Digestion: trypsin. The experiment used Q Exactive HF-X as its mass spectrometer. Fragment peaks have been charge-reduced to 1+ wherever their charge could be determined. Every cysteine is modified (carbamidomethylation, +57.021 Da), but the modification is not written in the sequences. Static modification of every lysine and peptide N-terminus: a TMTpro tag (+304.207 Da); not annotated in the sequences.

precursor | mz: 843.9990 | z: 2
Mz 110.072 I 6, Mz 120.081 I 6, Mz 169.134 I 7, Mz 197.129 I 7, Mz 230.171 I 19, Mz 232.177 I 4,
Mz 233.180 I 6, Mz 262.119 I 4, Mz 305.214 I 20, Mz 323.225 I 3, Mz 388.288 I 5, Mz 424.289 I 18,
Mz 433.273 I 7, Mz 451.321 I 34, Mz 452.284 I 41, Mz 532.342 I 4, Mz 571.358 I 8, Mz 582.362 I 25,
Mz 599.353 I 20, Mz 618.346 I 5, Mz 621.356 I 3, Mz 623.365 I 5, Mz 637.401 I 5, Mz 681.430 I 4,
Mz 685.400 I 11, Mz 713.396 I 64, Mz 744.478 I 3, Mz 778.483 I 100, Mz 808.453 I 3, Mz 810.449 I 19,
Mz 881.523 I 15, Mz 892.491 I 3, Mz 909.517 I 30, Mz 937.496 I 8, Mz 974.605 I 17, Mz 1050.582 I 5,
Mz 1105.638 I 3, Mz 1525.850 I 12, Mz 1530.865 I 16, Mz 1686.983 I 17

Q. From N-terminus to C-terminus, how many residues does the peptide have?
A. Number of residues: 9.

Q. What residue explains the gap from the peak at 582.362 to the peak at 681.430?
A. The two peaks differ by 99.068; this matches valine (V), residue mass 99.068.

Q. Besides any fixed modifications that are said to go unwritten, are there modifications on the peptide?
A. No, nothing to report.

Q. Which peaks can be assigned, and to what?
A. y1 +K at 451.32 | y2 +M at 582.36 | y3 +V at 681.43 | y4 +P at 778.48 | y6 +PV at 974.61 | b1 +F at 452.28 | b2 +F at 599.35 | b3 +N at 713.40 | b4 +P at 810.45 | b5 +V at 909.52 | b7 +PV at 1105.64 | b5-17 at 892.49 | a1 at 424.29 | a2 at 571.36 | a3 at 685.40 | a5 at 881.52 | precursor at 1686.98 | internal PV-28 at 169.13 | internal PV at 197.13 | internal FN at 262.12 | F immonium at 120.08 | whole tag at 305.21

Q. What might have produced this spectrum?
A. FFNPVPVMK [almost certain, 99%]